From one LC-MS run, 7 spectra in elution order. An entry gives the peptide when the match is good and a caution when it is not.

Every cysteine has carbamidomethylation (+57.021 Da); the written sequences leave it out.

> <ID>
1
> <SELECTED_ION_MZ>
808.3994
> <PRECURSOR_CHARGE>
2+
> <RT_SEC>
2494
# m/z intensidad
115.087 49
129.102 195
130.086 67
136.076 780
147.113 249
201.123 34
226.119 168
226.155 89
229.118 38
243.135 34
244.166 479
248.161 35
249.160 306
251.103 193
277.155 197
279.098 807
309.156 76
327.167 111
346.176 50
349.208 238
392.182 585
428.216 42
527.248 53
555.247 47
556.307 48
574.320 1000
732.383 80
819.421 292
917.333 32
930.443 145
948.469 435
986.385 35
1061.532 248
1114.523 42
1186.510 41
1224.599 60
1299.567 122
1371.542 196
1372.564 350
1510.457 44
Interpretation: YDLYIESGTPQTTK, 99%
Modified residues: none | Source protein: Lipoprotein (TPE_0957, S5ZZ34) | Protein positions: 228-241 | Residues the ladder does not order: Y1-D2, G8-T9, P10-Q11
Fragment matches: 129.102 = y1-H2O, 130.086 = y1-NH3, 136.076 = Imm-Y, 147.113 = y1, 201.123 = internal-DL-CO, 226.119 = internal-PQ, 229.118 = internal-DL, 243.135 = internal-IE, 248.161 = y2, 249.160 = internal-LY-CO, 251.103 = a2, 277.155 = internal-LY, 279.098 = b2, 309.156 = internal-TPQ-H2O, 327.167 = internal-TPQ, 349.208 = y3, 392.182 = b3, 428.216 = internal-TPQT, 527.248 = a4, 555.247 = b4, 556.307 = y5-H2O, 574.320 = y5, 732.383 = y7, 819.421 = y8, 948.469 = y9

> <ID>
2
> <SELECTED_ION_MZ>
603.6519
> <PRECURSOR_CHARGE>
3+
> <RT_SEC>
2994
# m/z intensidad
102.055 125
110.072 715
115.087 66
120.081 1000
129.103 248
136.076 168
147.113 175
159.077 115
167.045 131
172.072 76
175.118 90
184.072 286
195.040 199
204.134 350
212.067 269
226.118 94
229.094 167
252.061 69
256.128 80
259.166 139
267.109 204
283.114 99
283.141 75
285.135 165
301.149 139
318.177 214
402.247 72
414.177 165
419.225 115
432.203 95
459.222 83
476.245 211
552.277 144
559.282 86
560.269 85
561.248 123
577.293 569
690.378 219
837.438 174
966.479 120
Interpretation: KQIEFEMPQYIGAVR, 60%
Fragment matches: 102.055 = Imm-E, 120.081 = b2-H2O²⁺, 136.076 = Imm-Y, 175.118 = y1, 402.247 = y4
Looks chimeric with: NNGEFFHEFITGTNGK, charge 3, m/z 604.62; its peaks: 147.113 = y1, 204.134 = y2, 229.094 = b2, 318.177 = y3, 419.225 = y4, 476.245 = y5, 577.293 = y6, 690.378 = y7

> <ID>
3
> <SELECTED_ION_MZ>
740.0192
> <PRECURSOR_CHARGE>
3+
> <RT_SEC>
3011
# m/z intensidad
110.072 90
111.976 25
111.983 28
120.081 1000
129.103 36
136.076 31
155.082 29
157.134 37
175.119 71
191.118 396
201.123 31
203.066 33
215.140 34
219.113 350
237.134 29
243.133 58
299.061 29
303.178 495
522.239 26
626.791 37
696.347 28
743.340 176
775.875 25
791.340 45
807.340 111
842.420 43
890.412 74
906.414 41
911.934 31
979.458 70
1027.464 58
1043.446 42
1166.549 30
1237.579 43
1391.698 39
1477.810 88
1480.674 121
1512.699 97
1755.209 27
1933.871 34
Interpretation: FALDSATGPM[+15.9949]ALHVGANMDQR, 45% or FALDSATGPMALHVGANM[+15.9949]DQR, 45%
Source protein: Flagellin (TPE_2206, S5ZWC7) | Protein positions: 134-154
Fragment matches (first sequence): 110.072 = Imm-H, 120.081 = Imm-F, 155.082 = internal-GP, 175.119 = y1, 191.118 = a2, 203.066 = internal-DS, 219.113 = b2, 237.134 = internal-HV, 303.178 = y2, 791.340 = y7, 890.412 = y8, 1027.464 = y9, 1512.699 = y14

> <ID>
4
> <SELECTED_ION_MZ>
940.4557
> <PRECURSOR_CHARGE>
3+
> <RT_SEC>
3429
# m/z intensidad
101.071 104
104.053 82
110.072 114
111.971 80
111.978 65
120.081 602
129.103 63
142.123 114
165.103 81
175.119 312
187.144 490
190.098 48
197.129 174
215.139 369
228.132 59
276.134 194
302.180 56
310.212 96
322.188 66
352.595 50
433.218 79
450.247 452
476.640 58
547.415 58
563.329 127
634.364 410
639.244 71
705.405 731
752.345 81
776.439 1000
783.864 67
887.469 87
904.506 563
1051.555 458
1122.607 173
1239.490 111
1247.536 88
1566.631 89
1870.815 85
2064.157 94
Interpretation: ITINDGQSHPVDSSDMAFQAAAIGAFR, 90%
Modified residues: none | Source protein: Elongation factor G (fusA-2, S6A423) | Protein positions: 560-586 | Residues the ladder does not order: I1-T2, I3-D15, A17-F18, G24-A25
Fragment matches: 101.071 = Imm-Q, 104.053 = Imm-M, 110.072 = Imm-H, 120.081 = Imm-F, 175.119 = y1, 187.144 = a2, 197.129 = b2-H2O, 215.139 = b2, 276.134 = internal-FQ, 310.212 = b3-H2O, 322.188 = y2, 433.218 = y4-NH3, 450.247 = y4, 563.329 = y5, 634.364 = y6, 705.405 = y7, 776.439 = y8, 783.864 = b15²⁺, 887.469 = y9-NH3, 904.506 = y9, 1122.607 = y11

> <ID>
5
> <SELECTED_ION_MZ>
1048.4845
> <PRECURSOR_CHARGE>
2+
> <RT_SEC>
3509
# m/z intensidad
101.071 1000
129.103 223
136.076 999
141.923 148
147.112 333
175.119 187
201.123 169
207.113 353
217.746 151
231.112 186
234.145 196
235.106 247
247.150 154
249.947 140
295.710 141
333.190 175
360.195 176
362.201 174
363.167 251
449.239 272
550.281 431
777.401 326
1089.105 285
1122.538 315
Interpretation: YAQFSDYVVDMNITSGASK, 99%
Modified residues: none | Source protein: Outer membrane lipoprotein carrier protein LolA (TPE_0977, S5ZZ41) | Protein positions: 67-85 | Residues the ladder does not order: Y1-A2, F4-V8, V9-M11, N12-I13, G16-A17
Fragment matches: 101.071 = Imm-Q, 129.103 = y1-H2O, 136.076 = Imm-Y, 147.112 = y1, 207.113 = a2, 234.145 = y2, 235.106 = b2, 362.201 = y4, 363.167 = b3, 449.239 = y5, 550.281 = y6, 777.401 = y8, 1122.538 = y11

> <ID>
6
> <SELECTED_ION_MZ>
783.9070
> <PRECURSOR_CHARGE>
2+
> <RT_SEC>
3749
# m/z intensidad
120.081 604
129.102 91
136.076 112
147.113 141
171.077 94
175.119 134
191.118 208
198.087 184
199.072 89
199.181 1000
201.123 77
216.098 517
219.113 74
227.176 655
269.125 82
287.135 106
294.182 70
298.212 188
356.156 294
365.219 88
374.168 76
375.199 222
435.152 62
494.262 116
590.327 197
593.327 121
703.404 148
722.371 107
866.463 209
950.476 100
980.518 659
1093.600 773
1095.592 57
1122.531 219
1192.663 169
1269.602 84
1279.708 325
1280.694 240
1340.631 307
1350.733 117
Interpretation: IIAFGDDIEVEAFK, 99%
Modified residues: none | Source protein: DUF4139 domain-containing protein (TPE_0016, S6A7Q9) | Protein positions: 446-459 | Residues the ladder does not order: G5-D6, D7-I8
Fragment matches: 120.081 = Imm-F, 129.102 = y1-H2O, 147.113 = y1, 191.118 = internal-AF-CO, 199.181 = a2, 219.113 = internal-AF, 227.176 = b2, 294.182 = y2, 298.212 = b3, 365.219 = y3, 435.152 = internal-FGDD, 494.262 = y4, 593.327 = y5, 722.371 = y6, 950.476 = y8, 1122.531 = y10, 1269.602 = y11, 1340.631 = y12
Looks chimeric with: NTASVLNYLSQLSR, charge 2, m/z 783.42; its peaks: 175.119 = y1, 216.098 = b2, 287.135 = b3, 374.168 = b4, 590.327 = y5, 980.518 = y8, 1093.600 = y9, 1192.663 = y10, 1279.708 = y11, 1350.733 = y12

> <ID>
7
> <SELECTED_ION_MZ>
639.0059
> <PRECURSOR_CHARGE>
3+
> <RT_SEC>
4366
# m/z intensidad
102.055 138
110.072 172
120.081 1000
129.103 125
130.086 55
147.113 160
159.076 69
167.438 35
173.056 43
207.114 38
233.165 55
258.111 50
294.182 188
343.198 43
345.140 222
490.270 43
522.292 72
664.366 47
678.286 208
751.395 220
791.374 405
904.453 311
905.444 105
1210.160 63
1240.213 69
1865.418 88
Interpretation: DGEPAHALLLFSAADIFK, 99%
Modified residues: none | Source protein: DNA helicase RecQ (recQ, S6A2D8) | Protein positions: 332-349 | Residues the ladder does not order: D1-G2, E3-A7, L10-F11, D15-I16
Fragment matches: 102.055 = Imm-E, 110.072 = Imm-H, 120.081 = Imm-F, 129.103 = y1-H2O, 130.086 = y1-NH3, 147.113 = y1, 159.076 = internal-SA, 173.056 = b2, 258.111 = internal-AAD, 294.182 = y2, 345.140 = internal-SAAD, 522.292 = y4, 664.366 = y6, 678.286 = b7, 751.395 = y7, 791.374 = b8, 904.453 = b9

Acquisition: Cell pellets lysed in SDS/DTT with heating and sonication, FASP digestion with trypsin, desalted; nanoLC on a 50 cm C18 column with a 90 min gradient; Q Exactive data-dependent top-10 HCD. The sample: organism: Treponema pedis; material: cell pellet. Digestion was done with trypsin. Data were collected on Q Exactive.